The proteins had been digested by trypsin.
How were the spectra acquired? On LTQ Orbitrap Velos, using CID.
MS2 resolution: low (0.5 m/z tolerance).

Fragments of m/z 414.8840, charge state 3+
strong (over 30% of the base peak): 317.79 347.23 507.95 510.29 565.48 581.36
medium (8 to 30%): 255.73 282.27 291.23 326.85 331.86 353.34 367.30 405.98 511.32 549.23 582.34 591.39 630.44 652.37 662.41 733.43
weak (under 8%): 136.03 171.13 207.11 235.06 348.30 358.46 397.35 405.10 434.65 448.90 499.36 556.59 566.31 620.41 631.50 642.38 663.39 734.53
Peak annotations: y10(2+) (565.48); y4 (510.29); y5 (581.36); y3 (347.23); y9(2+) (507.95); y6-18(2+) (317.79); y7-18(2+) (353.34); b6 (662.41); y4(2+) (255.73); b6(2+) (331.86); y5-18(2+) (282.27); y5(2+) (291.23); b7 (733.43); b7(2+) (367.30); y6(2+) (326.85); y4+i (511.32); b5 (591.39); y6 (652.37); b10(2+) (549.23); y5+i (582.34); b6+i (663.39); immonium Y (136.03); b7+i (734.53); b8(2+) (448.90)
Best candidate: LDKYAAAYAEK
Assignment confidence: 99%
Molecular formula: C57H87N13O18; Monoisotopic mass: 1241.6292 Da; Precursor mass error: +0.8 ppm; Intensity explained: 84%; Bond coverage: 7 of 10; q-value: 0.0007; Measured neutral mass: 1241.630 Da